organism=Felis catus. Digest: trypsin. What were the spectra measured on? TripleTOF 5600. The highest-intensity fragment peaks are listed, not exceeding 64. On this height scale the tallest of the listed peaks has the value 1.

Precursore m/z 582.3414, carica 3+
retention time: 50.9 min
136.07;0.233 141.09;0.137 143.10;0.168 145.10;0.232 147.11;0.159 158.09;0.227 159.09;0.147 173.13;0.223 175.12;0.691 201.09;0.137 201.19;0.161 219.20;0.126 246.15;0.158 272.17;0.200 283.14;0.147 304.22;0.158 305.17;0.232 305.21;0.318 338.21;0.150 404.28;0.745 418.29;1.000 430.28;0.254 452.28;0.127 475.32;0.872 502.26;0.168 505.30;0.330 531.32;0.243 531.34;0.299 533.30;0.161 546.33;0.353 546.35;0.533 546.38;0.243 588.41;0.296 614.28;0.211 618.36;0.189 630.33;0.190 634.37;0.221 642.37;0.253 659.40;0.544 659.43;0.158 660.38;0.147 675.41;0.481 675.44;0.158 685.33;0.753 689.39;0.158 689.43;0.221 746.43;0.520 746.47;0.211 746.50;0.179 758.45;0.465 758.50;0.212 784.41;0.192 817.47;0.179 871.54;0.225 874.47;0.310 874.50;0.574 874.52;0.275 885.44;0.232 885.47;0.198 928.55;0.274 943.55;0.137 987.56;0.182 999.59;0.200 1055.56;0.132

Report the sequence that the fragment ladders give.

Precursor m/z 582.3414, charge 3+, neutral mass 1744.002 Da.

The y ladder begins at 19.018 (water plus a proton) and is read from the C-terminus:
y1 175.12: +156.10 = R
y? 430.28: +255.16 = perhaps R + V (order unknown)
y? 531.32: +101.04 = T
y? 659.40: +128.08 = Q
y? 758.45: +99.05 = V
y? 871.54: +113.09 = L/I
y? 928.55: +57.01 = G
y? 999.59: +71.04 = A
From the final y ion to the whole peptide (MH+): 745.42 = a stretch of undetermined residues

For the b series, read from the N-terminus and start from a proton (1.007):
b1 418.29: +417.28 = L/I with the terminal +304.21
b2 546.35: +128.06 = Q
b3 675.41: +129.06 = E
b4 746.43: +71.02 = A
b5 817.47: +71.04 = A
b6 874.50: +57.03 = G

These steps get as far as (itraq8)-LQEAAGLVQT{255.16}R, leaving the gaps open. L stands for leucine or isoleucine, which have the same mass.

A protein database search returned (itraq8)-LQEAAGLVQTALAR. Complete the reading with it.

Gap 255.16 -> ALA (255.158)
Whole peptide: calculated 1744.015 Da, measured 1744.002.

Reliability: 0.99
Marked peaks: b(1) = 418.29 | y(1) = 175.12 | b(6) = 874.50 | y(6) = 659.40 | b(2) = 546.35 | b(4) = 746.43 | b(3) = 675.41 | y(7) = 758.45 | whole tag = 305.21 | y(9) = 928.55 | y(4) = 430.28 | y(5) = 531.32 | y(1)-NH3 = 158.09 | y(8) = 871.54 | y(10) = 999.59 | b(7) = 987.56 | b(5) = 817.47